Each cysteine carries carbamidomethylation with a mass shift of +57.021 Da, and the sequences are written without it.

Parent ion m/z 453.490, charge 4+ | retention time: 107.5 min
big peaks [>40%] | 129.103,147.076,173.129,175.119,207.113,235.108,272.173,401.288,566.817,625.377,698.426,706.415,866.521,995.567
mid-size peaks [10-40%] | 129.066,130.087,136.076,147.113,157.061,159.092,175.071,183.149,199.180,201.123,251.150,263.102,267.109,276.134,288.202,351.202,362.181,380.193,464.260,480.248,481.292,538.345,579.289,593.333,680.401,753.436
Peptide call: SSDFQLHELQSHLLR as its M+1 isotope
Confidence in the match: probable, 90%
Could also be: none
Mods: none; Calculated mass: 1808.9169 Da; Matched intensity: 39%; Cleavages seen: 10 of 14; Protein: Polyunsaturated fatty acid lipoxygenase ALOX15 (ALOX15, P16050); Organism: Homo sapiens; Observed mass: 1809.931 Da (M+1 peak); Residues the ladder does not order: D3-L6
Fragment assignments:
  175.119 y1
  995.567 y8
  866.521 y7
  566.817 y9++
  625.377 y5
  147.076 a2
  401.288 y3
  753.436 y6
  288.202 y2
  175.071 b2
  538.345 y4
  157.061 b2-H2O
  362.181 int LHE-H2O
  380.193 int LHE

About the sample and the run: The sample was sourced from Homo sapiens. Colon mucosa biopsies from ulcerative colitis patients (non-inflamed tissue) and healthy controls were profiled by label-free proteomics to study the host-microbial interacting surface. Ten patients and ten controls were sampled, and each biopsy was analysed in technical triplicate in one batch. Sample details: material: colon mucosa biopsy (sigmoid); clinical group: ulcerative colitis (non-inflamed tissue); method: nanoLC C18, Q Exactive Plus, positive DDA, label-free. The protease used was trypsin. Fragmentation used: HCD.